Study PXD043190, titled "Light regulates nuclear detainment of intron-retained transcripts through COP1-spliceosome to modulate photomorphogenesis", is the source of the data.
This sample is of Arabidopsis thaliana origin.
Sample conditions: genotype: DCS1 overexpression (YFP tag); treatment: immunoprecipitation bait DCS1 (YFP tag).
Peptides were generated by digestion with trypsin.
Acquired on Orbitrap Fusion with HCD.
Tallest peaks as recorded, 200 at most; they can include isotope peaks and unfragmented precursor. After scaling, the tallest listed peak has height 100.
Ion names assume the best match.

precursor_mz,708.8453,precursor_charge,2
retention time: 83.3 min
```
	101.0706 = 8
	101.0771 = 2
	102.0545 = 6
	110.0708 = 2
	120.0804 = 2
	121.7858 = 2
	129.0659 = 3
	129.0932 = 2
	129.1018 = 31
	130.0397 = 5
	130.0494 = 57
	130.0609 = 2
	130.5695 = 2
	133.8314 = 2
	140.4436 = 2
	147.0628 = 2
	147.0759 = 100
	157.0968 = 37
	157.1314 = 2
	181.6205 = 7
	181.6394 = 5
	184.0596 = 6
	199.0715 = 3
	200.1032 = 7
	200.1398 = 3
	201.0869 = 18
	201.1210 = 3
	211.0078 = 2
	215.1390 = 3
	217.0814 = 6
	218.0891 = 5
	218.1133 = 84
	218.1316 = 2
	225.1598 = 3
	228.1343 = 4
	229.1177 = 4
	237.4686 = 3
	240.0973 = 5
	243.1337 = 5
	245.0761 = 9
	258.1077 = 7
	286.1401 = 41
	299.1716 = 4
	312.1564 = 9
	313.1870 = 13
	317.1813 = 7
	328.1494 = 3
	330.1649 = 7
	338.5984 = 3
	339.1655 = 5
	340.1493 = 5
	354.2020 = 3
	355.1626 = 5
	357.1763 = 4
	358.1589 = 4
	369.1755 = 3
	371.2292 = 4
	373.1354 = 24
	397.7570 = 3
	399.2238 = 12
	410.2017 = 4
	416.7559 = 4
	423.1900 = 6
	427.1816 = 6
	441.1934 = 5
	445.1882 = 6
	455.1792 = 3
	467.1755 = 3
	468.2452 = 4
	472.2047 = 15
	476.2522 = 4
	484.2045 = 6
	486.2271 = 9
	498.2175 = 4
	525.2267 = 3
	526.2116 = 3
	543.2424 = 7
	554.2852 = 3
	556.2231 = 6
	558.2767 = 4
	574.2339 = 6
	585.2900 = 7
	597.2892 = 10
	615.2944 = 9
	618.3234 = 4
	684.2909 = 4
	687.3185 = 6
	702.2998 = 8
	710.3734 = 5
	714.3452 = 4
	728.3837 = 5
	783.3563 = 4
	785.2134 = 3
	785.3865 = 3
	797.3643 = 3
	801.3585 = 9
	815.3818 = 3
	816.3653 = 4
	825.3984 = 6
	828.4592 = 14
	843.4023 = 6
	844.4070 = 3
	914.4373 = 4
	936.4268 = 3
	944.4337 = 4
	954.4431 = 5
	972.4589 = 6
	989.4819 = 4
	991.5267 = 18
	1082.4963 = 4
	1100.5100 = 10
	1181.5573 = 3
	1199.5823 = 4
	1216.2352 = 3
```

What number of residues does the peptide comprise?
13 residues.

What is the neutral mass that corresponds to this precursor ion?
Applying (m/z − 1.00728) × 2 yields 1415.676 Da.

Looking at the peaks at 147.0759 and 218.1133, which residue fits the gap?
With a residue mass of 71.0371, alanine (A) matches the gap of 71.0374.

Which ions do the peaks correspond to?
101.0706 is immonium Q, 102.0545 is immonium E, 129.0659 is y1-H2O, 129.1018 is a2, 130.0494 is y1-NH3, 147.0759 is y1, 157.0968 is b2, 199.0715 is internal SE-H2O, 200.1032 is y2-H2O, 200.1398 is internal QV-CO, 201.0869 is y2-NH3, 201.1210 is internal LS, 215.1390 is internal EL-CO, 217.0814 is internal SE, 218.1133 is y2, 228.1343 is internal QV, 229.1177 is internal VE, 240.0973 is internal EQ-H2O, 243.1337 is internal EL, 245.0761 is internal DE, 258.1077 is internal EQ, 286.1401 is b3, 299.1716 is y3-H2O, 312.1564 is internal ELS-H2O, 317.1813 is y3, 330.1649 is internal ELS, 339.1655 is internal EQV-H2O, 340.1493 is internal ELD-H2O, 357.1763 is internal EQV, 358.1589 is internal ELD, 371.2292 is a4, 373.1354 is internal DEQ, 399.2238 is b4, 468.2452 is b5-H2O, 472.2047 is internal DEQV, 597.2892 is b6-H2O, 615.2944 is b6, 728.3837 is b7, 825.3984 is b8-H2O, 843.4023 is b8, 844.4070 is b8 M+1, 954.4431 is b9-H2O, 972.4589 is b9, 1082.4963 is b10-H2O, 1100.5100 is b10, 1181.5573 is b11-H2O, 1199.5823 is b11

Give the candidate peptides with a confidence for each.
GVELSELDEQVAQ
Match confidence: 99%

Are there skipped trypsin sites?
No site was missed.

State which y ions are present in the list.
y1, y2 and y3.

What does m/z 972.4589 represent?
For m/z 972.4589, the assignment is b9: the first 9 residues (GVELSELDE), charge 1+.

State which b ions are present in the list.
b2, b3, b4, b6, b7, b8, b9, b10 and b11.